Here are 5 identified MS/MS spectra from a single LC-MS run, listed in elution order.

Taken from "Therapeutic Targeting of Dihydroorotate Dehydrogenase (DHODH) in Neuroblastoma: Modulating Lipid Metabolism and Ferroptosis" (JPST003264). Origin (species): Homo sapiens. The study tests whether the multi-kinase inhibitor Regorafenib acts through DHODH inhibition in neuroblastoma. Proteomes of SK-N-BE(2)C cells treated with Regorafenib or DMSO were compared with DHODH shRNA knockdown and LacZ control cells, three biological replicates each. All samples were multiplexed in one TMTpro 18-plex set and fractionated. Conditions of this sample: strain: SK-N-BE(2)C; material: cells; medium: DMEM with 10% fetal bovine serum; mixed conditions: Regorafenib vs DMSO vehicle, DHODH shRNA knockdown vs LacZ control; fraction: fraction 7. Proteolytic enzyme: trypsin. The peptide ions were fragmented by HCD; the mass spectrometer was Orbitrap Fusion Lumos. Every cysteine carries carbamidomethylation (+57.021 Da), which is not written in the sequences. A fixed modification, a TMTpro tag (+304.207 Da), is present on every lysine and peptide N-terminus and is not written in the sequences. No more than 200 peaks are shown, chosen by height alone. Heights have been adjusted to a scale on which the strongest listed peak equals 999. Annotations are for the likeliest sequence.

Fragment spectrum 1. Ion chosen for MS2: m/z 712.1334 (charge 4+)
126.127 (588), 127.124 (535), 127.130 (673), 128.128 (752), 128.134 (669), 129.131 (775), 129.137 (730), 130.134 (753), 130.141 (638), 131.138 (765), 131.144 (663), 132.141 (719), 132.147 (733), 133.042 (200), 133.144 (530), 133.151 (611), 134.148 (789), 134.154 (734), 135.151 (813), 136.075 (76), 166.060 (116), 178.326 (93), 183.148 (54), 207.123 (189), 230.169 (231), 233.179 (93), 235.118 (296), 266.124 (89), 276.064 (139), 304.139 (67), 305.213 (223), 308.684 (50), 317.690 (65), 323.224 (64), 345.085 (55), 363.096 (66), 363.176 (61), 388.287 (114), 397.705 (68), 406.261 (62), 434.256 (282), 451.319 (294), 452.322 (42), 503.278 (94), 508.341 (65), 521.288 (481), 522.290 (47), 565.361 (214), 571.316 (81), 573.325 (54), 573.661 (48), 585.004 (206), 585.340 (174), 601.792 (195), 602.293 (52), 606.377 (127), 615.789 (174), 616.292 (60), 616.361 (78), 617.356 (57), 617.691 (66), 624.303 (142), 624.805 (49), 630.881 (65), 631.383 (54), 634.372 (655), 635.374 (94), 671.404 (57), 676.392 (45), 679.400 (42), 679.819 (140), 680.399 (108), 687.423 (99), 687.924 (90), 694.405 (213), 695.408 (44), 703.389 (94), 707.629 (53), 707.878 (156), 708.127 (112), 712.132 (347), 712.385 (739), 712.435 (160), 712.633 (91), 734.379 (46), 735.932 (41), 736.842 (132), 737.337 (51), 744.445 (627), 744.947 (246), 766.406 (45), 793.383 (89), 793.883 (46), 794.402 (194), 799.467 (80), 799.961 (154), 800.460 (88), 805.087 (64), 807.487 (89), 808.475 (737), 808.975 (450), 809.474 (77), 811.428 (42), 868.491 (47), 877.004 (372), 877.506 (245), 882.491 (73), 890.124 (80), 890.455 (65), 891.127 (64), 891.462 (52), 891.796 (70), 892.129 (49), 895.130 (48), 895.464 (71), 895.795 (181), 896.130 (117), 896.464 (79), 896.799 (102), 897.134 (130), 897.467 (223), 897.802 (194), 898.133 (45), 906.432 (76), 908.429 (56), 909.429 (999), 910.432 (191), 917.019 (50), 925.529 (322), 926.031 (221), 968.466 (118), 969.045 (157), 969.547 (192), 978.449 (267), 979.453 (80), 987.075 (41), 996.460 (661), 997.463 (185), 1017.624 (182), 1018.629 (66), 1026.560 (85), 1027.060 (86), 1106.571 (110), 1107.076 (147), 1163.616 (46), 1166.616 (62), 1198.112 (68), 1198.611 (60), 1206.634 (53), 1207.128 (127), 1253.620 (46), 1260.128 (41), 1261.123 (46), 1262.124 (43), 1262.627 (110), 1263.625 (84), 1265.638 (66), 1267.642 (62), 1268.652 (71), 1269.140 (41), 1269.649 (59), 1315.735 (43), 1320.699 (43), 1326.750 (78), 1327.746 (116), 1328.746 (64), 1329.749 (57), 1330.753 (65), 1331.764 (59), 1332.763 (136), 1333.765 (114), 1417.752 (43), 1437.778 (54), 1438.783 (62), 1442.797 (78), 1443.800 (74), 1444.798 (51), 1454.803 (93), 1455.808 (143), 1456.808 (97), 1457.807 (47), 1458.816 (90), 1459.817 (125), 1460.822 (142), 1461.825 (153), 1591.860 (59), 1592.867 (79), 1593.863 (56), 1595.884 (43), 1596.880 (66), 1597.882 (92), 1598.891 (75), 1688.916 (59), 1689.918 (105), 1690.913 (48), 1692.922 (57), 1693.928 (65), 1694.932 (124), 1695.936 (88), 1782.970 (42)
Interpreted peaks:
451.319: y1
565.361: y2
694.405: y3
807.487: y4
1017.624: y6
630.881: y8^2
687.423: y9^2
744.445: y10^2
808.475: y11^2
877.004: y12^2
585.004: y12^3
925.529: y13^2
617.356: y13^3
969.045: y14^2
1026.560: y15^2
1106.571: y16^2
1206.634: y18^2
434.256: b1
521.288: b2
634.372: b3
794.402: b4
909.429: b5
996.460: b6
615.789: b8^2
679.819: b9^2
736.842: b10^2
793.383: b11^2
676.392: y3-18
735.932: y10-17^2
799.467: y11-18^2
799.961: y11-17^2
868.491: y12-17^2
917.019: y13-17^2
503.278: b2-18
616.361: b3-18
978.449: b6-18
906.432: b13-17^2
406.261: a1
606.377: a3
766.406: a4
968.466: a6
707.629: precursor-18^4
707.878: precursor-17^4
712.132: precursor^4
207.123: int. PH-28
235.118: int. PH
266.124: int. HQ
276.064: int. CD
345.085: int. CDS-18
363.096: int. CDS
363.176: int. PHQ
133.042: immonium C(cam)
305.213: intact tag
126.127: tag reporter
127.124: tag reporter
127.130: tag reporter
128.128: tag reporter
128.134: tag reporter
129.131: tag reporter
129.137: tag reporter
130.134: tag reporter
130.141: tag reporter
131.138: tag reporter
131.144: tag reporter
132.141: tag reporter
132.147: tag reporter
133.144: tag reporter
133.151: tag reporter
134.148: tag reporter
134.154: tag reporter
135.151: tag reporter
452.322: y1 iso1
522.290: b2 iso1
585.340: y12^3 iso1
616.292: b8^2 iso1
617.691: y13^3 iso1
631.383: y8^2 iso1
635.374: b3 iso1
687.924: y9^2 iso1
695.408: y3 iso1
708.127: precursor-17^4 iso1
712.385: precursor^4 iso1
712.633: precursor^4 iso2
737.337: b10^2 iso1
744.947: y10^2 iso1
793.883: b11^2 iso1
800.460: y11-17^2 iso1
808.975: y11^2 iso1
809.474: y11^2 iso2
877.506: y12^2 iso1
910.432: b5 iso1
926.031: y13^2 iso1
969.547: y14^2 iso1
979.453: b6-18 iso1
997.463: b6 iso1
1018.629: y6 iso1
1027.060: y15^2 iso1
1107.076: y16^2 iso1
1207.128: y18^2 iso1
Candidate sequences: {"ESLCDSPHQNLSRPLLENK": "very high, 99%"}
Formula: C109[13C]14H203N31[15N]4O39S
Bond coverage: 16 of 18

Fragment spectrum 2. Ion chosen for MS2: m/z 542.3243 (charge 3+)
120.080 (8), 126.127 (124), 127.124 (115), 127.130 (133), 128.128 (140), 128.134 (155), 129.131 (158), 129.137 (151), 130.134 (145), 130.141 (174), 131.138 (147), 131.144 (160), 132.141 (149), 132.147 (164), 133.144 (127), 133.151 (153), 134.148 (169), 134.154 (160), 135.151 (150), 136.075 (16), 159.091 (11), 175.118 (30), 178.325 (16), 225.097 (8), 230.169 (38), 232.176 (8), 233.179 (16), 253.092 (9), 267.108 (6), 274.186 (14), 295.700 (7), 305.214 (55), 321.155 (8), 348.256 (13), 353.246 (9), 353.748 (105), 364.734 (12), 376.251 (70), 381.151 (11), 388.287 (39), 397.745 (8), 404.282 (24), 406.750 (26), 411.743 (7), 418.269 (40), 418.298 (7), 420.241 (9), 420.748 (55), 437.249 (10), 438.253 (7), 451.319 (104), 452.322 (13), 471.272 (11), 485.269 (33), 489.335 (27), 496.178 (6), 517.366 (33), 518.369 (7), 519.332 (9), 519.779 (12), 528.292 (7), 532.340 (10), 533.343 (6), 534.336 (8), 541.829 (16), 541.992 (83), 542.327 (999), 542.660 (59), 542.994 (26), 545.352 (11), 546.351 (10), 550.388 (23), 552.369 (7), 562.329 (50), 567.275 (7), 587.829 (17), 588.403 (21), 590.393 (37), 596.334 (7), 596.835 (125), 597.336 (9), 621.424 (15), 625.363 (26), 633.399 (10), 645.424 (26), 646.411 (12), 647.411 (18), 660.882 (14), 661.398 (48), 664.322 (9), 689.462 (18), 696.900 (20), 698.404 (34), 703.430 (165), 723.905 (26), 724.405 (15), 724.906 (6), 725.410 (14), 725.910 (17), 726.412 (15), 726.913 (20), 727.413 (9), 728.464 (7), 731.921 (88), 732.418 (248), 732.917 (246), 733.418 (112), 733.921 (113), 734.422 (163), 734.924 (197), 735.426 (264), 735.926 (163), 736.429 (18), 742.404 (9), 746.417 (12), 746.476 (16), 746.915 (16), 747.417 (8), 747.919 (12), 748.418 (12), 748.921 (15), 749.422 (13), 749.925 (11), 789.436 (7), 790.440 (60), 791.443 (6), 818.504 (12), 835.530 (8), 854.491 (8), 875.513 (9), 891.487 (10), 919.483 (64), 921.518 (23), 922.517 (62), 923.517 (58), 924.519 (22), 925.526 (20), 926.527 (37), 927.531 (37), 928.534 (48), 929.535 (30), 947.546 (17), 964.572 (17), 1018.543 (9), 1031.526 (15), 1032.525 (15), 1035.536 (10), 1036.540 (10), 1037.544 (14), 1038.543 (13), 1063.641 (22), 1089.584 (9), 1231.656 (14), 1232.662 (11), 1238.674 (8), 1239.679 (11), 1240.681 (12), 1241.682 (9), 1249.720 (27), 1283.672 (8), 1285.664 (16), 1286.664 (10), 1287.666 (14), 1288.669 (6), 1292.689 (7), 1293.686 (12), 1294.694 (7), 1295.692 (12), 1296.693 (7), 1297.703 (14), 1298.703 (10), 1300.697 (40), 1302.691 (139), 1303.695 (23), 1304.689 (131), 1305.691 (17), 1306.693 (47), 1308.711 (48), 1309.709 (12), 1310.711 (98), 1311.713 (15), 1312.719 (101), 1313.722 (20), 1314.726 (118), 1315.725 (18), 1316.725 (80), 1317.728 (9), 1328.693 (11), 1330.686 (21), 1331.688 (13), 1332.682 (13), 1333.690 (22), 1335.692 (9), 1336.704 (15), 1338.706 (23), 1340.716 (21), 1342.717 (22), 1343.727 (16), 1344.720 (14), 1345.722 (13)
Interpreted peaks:
451.319: y1
353.748: y3^2
835.530: y4
418.269: y4^2
964.572: y5
1063.641: y6
1249.720: y7
625.363: y7^2
376.251: b1
562.329: b2
661.398: b3
790.440: b4
919.483: b5
1018.543: b6
587.829: b7^2
590.393: y2-17
295.700: y2-17^2
689.462: y3-17
818.504: y4-17
947.546: y5-17
348.256: a1
534.336: a2
633.399: a3
891.487: a5
542.327: precursor^3
159.091: immonium W
305.214: intact tag
126.127: tag reporter
127.124: tag reporter
127.130: tag reporter
128.128: tag reporter
128.134: tag reporter
129.131: tag reporter
129.137: tag reporter
130.134: tag reporter
130.141: tag reporter
131.138: tag reporter
131.144: tag reporter
132.141: tag reporter
132.147: tag reporter
133.144: tag reporter
133.151: tag reporter
134.148: tag reporter
134.154: tag reporter
135.151: tag reporter
452.322: y1 iso1
542.660: precursor^3 iso1
542.994: precursor^3 iso2
791.443: b4 iso1
Candidate sequences: {"AWVEEVRK": "very high, 99%"}
Formula: C62[13C]14H123N15[15N]4O19
Bond coverage: 7 of 7

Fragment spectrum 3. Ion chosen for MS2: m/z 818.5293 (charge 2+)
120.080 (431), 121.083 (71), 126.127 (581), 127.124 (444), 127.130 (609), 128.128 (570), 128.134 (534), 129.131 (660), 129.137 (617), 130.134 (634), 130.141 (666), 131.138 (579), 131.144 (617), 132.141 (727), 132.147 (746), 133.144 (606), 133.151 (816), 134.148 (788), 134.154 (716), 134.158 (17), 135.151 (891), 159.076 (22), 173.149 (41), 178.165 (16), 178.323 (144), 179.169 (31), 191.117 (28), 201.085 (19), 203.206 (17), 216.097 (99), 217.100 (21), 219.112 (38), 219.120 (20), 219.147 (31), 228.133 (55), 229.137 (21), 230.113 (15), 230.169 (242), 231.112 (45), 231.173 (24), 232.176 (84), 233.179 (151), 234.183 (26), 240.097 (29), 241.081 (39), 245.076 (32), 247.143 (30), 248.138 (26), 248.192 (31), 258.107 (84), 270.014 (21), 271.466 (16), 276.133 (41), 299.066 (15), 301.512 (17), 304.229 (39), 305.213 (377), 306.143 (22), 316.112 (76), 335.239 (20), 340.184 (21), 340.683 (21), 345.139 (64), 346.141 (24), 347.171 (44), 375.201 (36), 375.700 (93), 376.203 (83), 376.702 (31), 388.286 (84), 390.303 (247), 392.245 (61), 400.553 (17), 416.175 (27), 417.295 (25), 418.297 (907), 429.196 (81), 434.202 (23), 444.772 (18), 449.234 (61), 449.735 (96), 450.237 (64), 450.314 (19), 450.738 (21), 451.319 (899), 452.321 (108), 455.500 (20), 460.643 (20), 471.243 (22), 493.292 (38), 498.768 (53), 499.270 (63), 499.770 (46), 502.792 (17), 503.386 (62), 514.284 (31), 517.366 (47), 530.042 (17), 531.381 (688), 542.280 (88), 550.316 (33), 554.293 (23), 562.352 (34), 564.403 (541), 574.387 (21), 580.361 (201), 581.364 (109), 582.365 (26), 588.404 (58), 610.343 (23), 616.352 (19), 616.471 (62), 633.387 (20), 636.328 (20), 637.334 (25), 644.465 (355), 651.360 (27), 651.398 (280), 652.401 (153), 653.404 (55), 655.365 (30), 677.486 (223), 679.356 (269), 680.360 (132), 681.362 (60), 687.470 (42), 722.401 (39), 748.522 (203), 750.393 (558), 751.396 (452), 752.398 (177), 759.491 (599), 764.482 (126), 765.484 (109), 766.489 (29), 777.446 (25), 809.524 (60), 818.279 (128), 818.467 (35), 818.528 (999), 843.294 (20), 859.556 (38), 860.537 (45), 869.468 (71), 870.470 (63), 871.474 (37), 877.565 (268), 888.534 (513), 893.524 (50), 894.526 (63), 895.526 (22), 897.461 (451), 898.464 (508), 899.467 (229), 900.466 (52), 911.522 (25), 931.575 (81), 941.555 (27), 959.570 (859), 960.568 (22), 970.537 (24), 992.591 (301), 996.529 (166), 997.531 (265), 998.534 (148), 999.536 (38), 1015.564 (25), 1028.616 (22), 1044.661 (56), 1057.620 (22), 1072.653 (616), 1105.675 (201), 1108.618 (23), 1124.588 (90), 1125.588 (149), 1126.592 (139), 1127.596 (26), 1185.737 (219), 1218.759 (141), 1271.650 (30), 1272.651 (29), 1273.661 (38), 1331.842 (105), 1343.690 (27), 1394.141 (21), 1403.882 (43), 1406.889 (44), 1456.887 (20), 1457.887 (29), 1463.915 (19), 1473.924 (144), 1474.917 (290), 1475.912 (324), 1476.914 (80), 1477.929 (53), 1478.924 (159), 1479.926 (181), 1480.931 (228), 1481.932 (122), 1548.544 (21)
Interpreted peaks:
451.319: y1
564.403: y2
677.486: y3
748.522: y4
877.565: y5
992.591: y6
1105.675: y7
1218.759: y8
418.297: b1
531.381: b2
644.465: b3
759.491: b4
888.534: b5
959.570: b6
1072.653: b7
1185.737: b8
859.556: y5-18
860.537: y5-17
941.555: b6-18
390.303: a1
503.386: a2
616.471: a3
931.575: a6
1044.661: a7
809.524: precursor-18^2
818.528: precursor^2
201.085: int. EA
245.076: int. DE
316.112: int. DEA
429.196: int. IDEA
471.243: int. LIDE
305.213: intact tag
126.127: tag reporter
127.124: tag reporter
127.130: tag reporter
128.128: tag reporter
128.134: tag reporter
129.131: tag reporter
129.137: tag reporter
130.134: tag reporter
130.141: tag reporter
131.138: tag reporter
131.144: tag reporter
132.141: tag reporter
132.147: tag reporter
133.144: tag reporter
133.151: tag reporter
134.148: tag reporter
134.154: tag reporter
134.158: tag reporter
135.151: tag reporter
452.321: y1 iso1
960.568: b6 iso1
Candidate sequences: {"LLIDEAILK": "very high, 99%"}
Formula: C64[13C]14H136N12[15N]4O20
Bond coverage: 8 of 8
Probable co-eluting peptide: STGEAFVQFASQEIAEK, charge 3, m/z 817.44; its peaks: b2 493.292, b3 550.316, y2 580.361, y3 651.398, b4 679.356, b5 750.393, y4 764.482, y5 893.524, b6 897.461, b7 996.529, y7 1108.618, b8 1124.588, b9 1271.650

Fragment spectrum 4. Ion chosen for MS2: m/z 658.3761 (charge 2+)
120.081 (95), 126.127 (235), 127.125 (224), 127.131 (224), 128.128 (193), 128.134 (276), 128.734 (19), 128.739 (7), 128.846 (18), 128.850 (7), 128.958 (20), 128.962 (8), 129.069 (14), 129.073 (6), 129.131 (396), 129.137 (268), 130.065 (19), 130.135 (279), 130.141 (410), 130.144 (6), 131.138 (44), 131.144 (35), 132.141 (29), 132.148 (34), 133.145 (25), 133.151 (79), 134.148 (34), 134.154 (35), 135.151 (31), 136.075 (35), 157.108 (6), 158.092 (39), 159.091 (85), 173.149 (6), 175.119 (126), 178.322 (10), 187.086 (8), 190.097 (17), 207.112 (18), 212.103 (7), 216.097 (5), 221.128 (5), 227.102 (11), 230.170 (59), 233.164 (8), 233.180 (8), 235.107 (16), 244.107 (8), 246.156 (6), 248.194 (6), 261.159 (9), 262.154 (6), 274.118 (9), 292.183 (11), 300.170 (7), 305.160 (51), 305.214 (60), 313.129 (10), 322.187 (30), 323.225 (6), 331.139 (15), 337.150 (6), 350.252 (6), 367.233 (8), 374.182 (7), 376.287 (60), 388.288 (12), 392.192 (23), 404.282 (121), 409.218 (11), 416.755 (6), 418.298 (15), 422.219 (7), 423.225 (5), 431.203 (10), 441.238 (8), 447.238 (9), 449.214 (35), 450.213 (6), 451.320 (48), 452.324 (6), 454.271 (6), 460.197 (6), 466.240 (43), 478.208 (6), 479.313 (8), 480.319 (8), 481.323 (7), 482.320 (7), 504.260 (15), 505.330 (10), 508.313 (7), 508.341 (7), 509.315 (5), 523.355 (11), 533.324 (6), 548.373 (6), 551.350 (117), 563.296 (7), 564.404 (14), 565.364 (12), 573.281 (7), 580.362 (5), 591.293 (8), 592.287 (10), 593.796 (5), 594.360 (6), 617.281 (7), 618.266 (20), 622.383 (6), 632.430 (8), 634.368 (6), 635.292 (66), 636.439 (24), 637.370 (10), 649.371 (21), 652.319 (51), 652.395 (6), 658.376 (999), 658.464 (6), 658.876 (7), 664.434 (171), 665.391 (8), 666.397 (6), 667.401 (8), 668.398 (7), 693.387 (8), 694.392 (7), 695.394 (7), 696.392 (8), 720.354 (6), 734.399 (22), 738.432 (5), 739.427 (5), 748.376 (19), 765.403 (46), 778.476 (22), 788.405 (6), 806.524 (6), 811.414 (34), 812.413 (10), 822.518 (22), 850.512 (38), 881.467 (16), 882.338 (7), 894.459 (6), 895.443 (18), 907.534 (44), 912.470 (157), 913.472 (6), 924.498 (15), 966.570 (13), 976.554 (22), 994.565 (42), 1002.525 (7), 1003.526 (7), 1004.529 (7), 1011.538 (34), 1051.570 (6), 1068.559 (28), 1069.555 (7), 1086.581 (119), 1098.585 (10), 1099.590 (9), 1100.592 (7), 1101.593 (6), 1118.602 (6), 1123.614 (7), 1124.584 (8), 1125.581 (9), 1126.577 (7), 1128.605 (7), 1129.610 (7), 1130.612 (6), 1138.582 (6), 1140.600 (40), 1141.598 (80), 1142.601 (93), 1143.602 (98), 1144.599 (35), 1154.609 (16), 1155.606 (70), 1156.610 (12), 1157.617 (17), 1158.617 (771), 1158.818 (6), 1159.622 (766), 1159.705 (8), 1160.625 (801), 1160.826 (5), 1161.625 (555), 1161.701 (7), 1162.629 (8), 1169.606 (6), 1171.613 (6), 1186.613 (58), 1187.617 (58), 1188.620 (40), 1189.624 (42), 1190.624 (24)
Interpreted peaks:
175.119: y1
322.187: y2
409.218: y3
466.240: y4
652.319: y5
765.403: y6
912.470: y7
404.282: b1
551.350: b2
664.434: b3
850.512: b4
907.534: b5
994.565: b6
157.108: y1-18
158.092: y1-17
305.160: y2-17
392.192: y3-17
449.214: y4-17
635.292: y5-17
748.376: y6-17
894.459: y7-18
895.443: y7-17
976.554: b6-18
1123.614: b7-18
376.287: a1
523.355: a2
636.439: a3
822.518: a4
966.570: a6
649.371: precursor-18^2
658.376: precursor^2
313.129: int. WGS-18
331.139: int. WGS
447.238: int. FLW
478.208: int. WGSF
504.260: int. FLWG
120.081: immonium F
159.091: immonium W
305.214: intact tag
126.127: tag reporter
127.125: tag reporter
127.131: tag reporter
128.128: tag reporter
128.134: tag reporter
129.131: tag reporter
129.137: tag reporter
130.135: tag reporter
130.141: tag reporter
130.144: tag reporter
131.138: tag reporter
131.144: tag reporter
132.141: tag reporter
132.148: tag reporter
133.145: tag reporter
133.151: tag reporter
134.148: tag reporter
134.154: tag reporter
135.151: tag reporter
450.213: y4-17 iso1
658.876: precursor^2 iso1
913.472: y7 iso1
Candidate sequences: {"VFLWGSFR": "very high, 99%"}
Formula: C59[13C]7H95N13[15N]2O13
Bond coverage: 7 of 7

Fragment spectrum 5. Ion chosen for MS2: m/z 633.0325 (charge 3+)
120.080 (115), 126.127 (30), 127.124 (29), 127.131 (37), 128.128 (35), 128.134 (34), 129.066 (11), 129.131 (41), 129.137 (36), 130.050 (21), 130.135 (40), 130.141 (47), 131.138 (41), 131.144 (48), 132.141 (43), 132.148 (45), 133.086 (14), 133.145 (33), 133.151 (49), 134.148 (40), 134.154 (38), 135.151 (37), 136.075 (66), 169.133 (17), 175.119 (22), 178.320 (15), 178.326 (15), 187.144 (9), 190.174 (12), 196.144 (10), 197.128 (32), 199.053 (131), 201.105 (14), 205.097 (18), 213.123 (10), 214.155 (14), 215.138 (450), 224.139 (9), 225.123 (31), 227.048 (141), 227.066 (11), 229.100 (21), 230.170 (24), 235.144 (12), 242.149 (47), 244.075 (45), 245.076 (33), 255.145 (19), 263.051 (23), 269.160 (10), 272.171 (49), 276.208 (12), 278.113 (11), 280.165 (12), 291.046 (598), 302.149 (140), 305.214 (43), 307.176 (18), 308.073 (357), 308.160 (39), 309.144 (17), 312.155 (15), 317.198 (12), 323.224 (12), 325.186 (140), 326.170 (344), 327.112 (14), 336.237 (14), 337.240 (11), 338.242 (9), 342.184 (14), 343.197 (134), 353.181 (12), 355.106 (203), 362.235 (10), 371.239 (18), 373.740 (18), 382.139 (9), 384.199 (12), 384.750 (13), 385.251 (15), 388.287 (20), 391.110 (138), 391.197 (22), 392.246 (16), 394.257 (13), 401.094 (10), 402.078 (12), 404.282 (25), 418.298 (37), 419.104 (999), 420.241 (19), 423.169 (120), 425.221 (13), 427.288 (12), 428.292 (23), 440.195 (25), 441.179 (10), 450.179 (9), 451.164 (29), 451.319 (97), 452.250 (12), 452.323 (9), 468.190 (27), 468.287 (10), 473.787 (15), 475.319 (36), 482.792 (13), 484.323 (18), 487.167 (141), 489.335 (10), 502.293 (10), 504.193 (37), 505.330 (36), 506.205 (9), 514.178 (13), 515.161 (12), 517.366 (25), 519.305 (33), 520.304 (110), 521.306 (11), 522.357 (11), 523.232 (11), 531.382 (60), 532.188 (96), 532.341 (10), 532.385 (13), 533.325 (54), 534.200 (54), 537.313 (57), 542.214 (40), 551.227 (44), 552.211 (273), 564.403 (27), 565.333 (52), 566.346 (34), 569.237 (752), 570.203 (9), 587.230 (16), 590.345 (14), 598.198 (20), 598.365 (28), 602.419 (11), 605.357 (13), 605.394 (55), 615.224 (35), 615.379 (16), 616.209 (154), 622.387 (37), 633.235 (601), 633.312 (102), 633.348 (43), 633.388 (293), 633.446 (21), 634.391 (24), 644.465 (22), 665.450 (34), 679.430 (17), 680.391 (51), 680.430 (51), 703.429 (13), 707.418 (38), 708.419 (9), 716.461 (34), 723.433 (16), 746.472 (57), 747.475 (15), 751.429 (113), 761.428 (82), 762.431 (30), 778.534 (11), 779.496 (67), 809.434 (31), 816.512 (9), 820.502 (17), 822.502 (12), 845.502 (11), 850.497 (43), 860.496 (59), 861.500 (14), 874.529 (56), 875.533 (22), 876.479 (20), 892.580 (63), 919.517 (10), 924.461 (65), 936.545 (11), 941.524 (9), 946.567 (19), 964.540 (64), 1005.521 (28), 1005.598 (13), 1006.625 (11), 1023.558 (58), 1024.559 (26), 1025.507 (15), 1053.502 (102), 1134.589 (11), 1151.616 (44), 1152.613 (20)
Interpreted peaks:
175.119: y1
272.171: y2
371.239: y3
484.323: y4
598.365: y5
761.428: y6
860.496: y7
1023.558: y8
1151.616: y9
392.246: b1
520.304: b2
746.472: b4
874.529: b5
255.145: y2-17
1134.589: y9-17
502.293: b2-18
615.379: b3-18
605.394: a3
136.075: immonium Y
305.214: intact tag
126.127: tag reporter
127.124: tag reporter
127.131: tag reporter
128.128: tag reporter
128.134: tag reporter
129.131: tag reporter
129.137: tag reporter
130.135: tag reporter
130.141: tag reporter
131.138: tag reporter
131.144: tag reporter
132.141: tag reporter
132.148: tag reporter
133.145: tag reporter
133.151: tag reporter
134.148: tag reporter
134.154: tag reporter
135.151: tag reporter
521.306: b2 iso1
747.475: b4 iso1
762.431: y6 iso1
861.500: y7 iso1
875.533: b5 iso1
1024.559: y8 iso1
1152.613: y9 iso1
Candidate sequences: {"SQLLQYVYNLVPR": "high, 90%"}
Formula: C82[13C]7H142N20[15N]2O23
Bond coverage: 11 of 12
Probable co-eluting peptide: VIYVLPMLTIK, charge 3, m/z 633.40; its peaks: y1 451.319, b2 517.366, y2 564.403, y3 665.450, b3 680.430, y4 778.534, b4 779.496, b5 892.580, y6 1006.625